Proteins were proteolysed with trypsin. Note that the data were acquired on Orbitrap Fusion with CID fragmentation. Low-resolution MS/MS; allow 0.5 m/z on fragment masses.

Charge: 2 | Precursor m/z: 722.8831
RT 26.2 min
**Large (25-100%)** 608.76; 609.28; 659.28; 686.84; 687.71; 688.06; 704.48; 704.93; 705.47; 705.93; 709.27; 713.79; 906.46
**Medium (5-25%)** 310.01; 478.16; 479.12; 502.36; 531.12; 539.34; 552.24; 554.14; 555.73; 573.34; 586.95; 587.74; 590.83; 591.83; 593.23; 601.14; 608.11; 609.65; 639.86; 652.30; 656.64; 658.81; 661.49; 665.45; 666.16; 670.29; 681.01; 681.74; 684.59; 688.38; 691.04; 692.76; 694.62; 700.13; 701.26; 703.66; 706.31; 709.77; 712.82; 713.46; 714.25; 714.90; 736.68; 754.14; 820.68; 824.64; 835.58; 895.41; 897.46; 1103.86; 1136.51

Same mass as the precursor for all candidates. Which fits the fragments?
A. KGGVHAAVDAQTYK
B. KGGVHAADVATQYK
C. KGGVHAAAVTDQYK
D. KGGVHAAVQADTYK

Candidate B, KGGVHAADVATQYK.

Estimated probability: 0.99
Ion assignments: precursor-H2O++ = 713.79 | y13++ = 659.28 | b10 = 906.46 | y6 = 709.27 | b9 = 835.58 | y4 = 539.34 | y8 = 895.41 | y7 = 824.64